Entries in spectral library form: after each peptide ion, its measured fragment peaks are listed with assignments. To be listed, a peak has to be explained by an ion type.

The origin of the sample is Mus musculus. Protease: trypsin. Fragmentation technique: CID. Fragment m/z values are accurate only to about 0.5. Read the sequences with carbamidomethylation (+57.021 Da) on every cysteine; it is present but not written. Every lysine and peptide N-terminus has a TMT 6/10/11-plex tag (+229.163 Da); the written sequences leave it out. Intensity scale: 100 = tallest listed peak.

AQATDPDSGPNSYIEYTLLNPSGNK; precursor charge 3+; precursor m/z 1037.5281
376.1	5	y1
601.1	5	b4
634.3	5	y4
714.2	9	y5-NH3
716.1	22	b5
731.3	100	y5
732.4	57	y5 M+1
845.3	64	y6
846.3	33	y6 M+1
958.4	25	y7
959.3	18	y7 M+1
970.0	8	b16²⁺
1015.3	6	b8
1020.7	32	b17²⁺
1077.4	20	b18²⁺
1172.5	6	y9
1173.6	5	y9 M+1
1181.7	7	b20-H2O²⁺
Probability: 99%

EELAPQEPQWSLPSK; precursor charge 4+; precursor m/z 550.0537
280.7	64	y3²⁺
337.0	16	y4²⁺ or b4²⁺
376.2	11	y1
542.2	4	y3-H2O
560.3	100	y3
561.4	12	y3 M+1
586.4	17	y8²⁺
601.1	11	b3
626.2	5	b9²⁺
650.8	7	y9²⁺
672.2	63	b4
719.4	16	b10²⁺
754.0	30	b11-H2O²⁺
763.2	39	y11²⁺ or b11²⁺
819.4	7	b12²⁺
1026.5	8	b7
Probability: 99%

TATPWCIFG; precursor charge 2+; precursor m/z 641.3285
223.1	28	y2
336.2	7	y3
496.2	8	y4
503.2	29	b3
632.2	54	precursor-H2O²⁺
779.2	25	y6
946.2	16	b6
1059.5	100	b7
Probability: 99%

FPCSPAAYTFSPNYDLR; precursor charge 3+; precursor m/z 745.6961
403.2	4	y3
562.5	24	b8²⁺
603.7	13	b9-H2O²⁺
613.1	27	b9²⁺
677.5	100	b10-H2O²⁺
686.8	11	b10²⁺
721.0	18	b4 or b11-H2O²⁺
729.9	46	b11²⁺
739.8	44	precursor-H2O³⁺
864.2	40	y7
865.2	27	y7 M+1
960.2	7	b7
961.1	5	b7 M+1
1011.2	12	y8
1030.9	5	b16²⁺
1112.3	6	y9
1113.3	3	y9 M+1
1123.2	4	b8
Probability: 99%

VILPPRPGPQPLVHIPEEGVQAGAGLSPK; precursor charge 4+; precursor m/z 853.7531
376.2	5	y1
473.2	26	y2
560.2	24	y3
561.3	8	y3 M+1
673.2	4	y4
730.2	13	y5
785.8	9	b20³⁺
828.7	32	b21³⁺
858.3	6	y7
859.3	4	y7 M+1
871.5	14	b23³⁺
895.2	67	b24³⁺
923.1	23	b15²⁺
929.5	5	y8
930.5	2	y8 M+1
951.9	86	b26³⁺
980.9	100	b27³⁺
1178.1	2	b20²⁺
Probability: 99%